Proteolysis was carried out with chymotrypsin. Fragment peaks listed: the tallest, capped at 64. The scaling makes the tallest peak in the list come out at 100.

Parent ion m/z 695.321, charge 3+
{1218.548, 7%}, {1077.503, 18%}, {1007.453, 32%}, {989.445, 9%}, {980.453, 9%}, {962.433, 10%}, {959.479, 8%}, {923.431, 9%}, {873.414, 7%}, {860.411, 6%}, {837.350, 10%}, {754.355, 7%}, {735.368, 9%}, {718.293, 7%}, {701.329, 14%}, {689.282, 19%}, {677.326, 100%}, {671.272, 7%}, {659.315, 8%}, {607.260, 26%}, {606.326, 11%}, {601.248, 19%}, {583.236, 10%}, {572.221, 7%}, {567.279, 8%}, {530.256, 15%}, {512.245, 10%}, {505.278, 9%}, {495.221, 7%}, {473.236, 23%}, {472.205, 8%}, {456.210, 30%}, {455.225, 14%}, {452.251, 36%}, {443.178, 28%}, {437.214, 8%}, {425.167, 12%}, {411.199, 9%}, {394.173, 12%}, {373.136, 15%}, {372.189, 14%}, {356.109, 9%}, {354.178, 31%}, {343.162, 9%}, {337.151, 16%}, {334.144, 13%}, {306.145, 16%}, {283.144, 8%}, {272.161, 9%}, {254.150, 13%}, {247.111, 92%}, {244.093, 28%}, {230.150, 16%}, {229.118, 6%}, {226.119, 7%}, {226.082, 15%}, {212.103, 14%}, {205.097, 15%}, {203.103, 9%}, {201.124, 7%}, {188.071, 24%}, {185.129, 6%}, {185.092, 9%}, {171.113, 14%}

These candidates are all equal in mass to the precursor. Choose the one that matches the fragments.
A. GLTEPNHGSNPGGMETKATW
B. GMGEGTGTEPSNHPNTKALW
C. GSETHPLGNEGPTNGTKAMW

Result: A, GLTEPNHGSNPGGMETKATW. The b and y ion matches total 12 for A, 1 for B and 1 for C.

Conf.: confident
Ion assignments:
  1007.453 b10
  607.260 internal-PNHGSN
  1077.503 y10
  306.145 y2
  205.097 y1
  530.256 y10-H2O(2+)
  212.103 internal-PGG
  171.113 b2
  254.150 b3-H2O
  606.326 y5
  962.433 y9-H2O
  272.161 b3
  980.453 y9
  989.445 b10-H2O
  735.368 y6
  505.278 y4
  923.431 y8
  495.221 b10-H2O(2+)
  1218.548 b13